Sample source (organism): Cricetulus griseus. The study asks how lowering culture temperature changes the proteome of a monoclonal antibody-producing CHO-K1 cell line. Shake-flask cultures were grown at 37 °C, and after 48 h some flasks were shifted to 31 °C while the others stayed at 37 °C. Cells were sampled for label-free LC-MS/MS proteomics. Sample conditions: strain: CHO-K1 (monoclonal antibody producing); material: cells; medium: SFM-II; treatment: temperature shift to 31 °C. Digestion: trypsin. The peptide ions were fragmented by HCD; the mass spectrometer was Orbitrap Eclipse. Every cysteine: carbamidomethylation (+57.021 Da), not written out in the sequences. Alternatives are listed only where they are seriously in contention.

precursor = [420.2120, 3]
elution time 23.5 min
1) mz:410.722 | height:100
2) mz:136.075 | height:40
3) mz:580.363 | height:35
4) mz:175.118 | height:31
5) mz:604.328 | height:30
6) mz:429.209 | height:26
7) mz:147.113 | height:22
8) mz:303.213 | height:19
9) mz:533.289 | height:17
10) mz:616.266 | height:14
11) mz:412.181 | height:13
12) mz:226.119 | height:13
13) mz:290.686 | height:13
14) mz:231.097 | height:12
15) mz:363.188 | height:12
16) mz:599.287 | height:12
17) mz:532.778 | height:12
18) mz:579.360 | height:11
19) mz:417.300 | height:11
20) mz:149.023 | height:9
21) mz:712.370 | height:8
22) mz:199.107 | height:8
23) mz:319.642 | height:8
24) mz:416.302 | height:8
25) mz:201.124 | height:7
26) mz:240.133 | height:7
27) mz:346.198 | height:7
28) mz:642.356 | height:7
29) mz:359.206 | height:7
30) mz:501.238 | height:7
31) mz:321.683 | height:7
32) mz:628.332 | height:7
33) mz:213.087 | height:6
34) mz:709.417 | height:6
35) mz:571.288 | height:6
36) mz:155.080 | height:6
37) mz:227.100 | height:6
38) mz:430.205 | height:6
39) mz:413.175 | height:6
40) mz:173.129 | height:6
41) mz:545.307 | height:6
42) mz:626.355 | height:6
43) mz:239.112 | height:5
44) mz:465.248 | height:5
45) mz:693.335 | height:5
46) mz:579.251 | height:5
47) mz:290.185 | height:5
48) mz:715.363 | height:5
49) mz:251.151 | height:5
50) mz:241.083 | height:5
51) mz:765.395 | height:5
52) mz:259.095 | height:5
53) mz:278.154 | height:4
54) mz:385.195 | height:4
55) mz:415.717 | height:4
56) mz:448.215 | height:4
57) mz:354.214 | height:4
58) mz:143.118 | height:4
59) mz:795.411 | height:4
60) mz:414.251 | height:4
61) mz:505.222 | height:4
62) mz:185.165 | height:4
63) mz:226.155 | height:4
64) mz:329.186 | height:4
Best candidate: KADNPEAGLSEK
Posterior probability: 90%
Modifications: none; Chemical formula: C52H87N15O21; Theoretical neutral mass: 1257.6201 Da; Error: -4.7 ppm; Bond coverage: 5 of 11; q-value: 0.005; Neutral mass: 1257.614 Da; Order taken from the database: K1-N4, P5-E6, G8-L9, S10-E11
Ions assigned: {"y6": 604.328, "b4": 429.209, "y1": 147.113, "y5": 533.289, "b4-NH3": 412.181, "y3": 363.188, "b6-NH3²⁺": 319.642, "y7-H2O": 715.363, "y8²⁺": 415.717}